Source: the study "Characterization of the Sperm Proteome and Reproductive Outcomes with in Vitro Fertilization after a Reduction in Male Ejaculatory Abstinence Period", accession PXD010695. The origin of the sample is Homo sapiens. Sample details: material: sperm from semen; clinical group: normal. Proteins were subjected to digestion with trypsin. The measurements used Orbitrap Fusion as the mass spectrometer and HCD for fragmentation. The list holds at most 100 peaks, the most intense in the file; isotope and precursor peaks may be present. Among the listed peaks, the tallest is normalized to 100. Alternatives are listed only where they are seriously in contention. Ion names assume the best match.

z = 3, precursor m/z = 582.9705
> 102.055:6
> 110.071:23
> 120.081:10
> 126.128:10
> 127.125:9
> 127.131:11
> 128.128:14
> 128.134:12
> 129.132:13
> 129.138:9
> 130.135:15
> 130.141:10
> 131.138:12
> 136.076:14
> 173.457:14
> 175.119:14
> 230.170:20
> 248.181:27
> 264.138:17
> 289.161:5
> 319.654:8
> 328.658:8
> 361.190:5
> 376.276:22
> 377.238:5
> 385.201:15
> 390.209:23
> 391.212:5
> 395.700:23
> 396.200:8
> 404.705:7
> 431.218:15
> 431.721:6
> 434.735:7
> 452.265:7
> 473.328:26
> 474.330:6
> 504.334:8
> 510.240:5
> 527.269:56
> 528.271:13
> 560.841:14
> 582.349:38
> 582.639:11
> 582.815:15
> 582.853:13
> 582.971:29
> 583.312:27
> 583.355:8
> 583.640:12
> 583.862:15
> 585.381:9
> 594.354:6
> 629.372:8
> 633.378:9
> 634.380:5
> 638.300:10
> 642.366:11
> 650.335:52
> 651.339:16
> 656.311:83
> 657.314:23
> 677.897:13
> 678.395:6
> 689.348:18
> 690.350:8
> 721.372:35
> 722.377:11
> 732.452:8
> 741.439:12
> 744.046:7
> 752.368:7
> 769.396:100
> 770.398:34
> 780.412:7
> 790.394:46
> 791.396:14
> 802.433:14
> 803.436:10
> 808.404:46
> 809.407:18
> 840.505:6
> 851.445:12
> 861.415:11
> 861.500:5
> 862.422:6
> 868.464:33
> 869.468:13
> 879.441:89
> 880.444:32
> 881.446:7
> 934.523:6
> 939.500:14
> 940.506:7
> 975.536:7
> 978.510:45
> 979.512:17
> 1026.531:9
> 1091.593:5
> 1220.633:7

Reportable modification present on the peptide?
Yes. Modification entry: a TMT 6/10/11-plex tag on the N-terminus.

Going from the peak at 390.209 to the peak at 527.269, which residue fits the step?
A difference of 137.060 is observed; it matches histidine (H), residue mass 137.059.

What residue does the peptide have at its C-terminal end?
Arginine, symbol R.

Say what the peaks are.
{"175.119": "y1 +R", "289.161": "y2 +N", "390.209": "y3 +T", "527.269": "y4 +H", "264.138": "y4(2+)", "656.311": "y5 +E", "328.658": "y5(2+)", "769.396": "y6 +I", "385.201": "y6(2+)", "868.464": "y7 +V", "434.735": "y7(2+)", "939.500": "y8 +A", "1026.531": "y9 +S", "377.238": "b1 +[TMT6plex]-F", "650.335": "b4 +ASD", "721.372": "b5 +A", "808.404": "b6 +S", "879.441": "b7 +A", "978.510": "b8 +V", "1091.593": "b9 +I", "1220.633": "b10 +E", "510.240": "y4-17", "638.300": "y5-18", "319.654": "y5-18(2+)", "752.368": "y6-17", "790.394": "b6-18", "780.412": "a6", "851.445": "a7", "582.971": "parent(3+)", "102.055": "immonium E", "110.071": "immonium H", "120.081": "immonium F", "230.170": "cleaved tag", "126.128": "reporter", "127.125": "reporter", "127.131": "reporter", "128.128": "reporter", "128.134": "reporter", "129.132": "reporter", "129.138": "reporter", "130.135": "reporter", "130.141": "reporter", "131.138": "reporter", "391.212": "y3+i", "528.271": "y4+i", "651.339": "b4+i", "657.314": "y5+i", "722.377": "b5+i", "770.398": "y6+i", "791.396": "b6-18+i", "809.407": "b6+i", "869.468": "y7+i", "880.444": "b7+i", "881.446": "b7+2i", "940.506": "y8+i", "979.512": "b8+i"}

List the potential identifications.
1) [TMT6plex]-FASDASAVIEHTNR - 99%

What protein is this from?
Glutamine--fructose-6-phosphate aminotransferase [isomerizing] 1 (GFPT1, Q06210), residues 277 to 290.

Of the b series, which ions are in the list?
b1, b4, b5, b6, b7, b8, b9 and b10.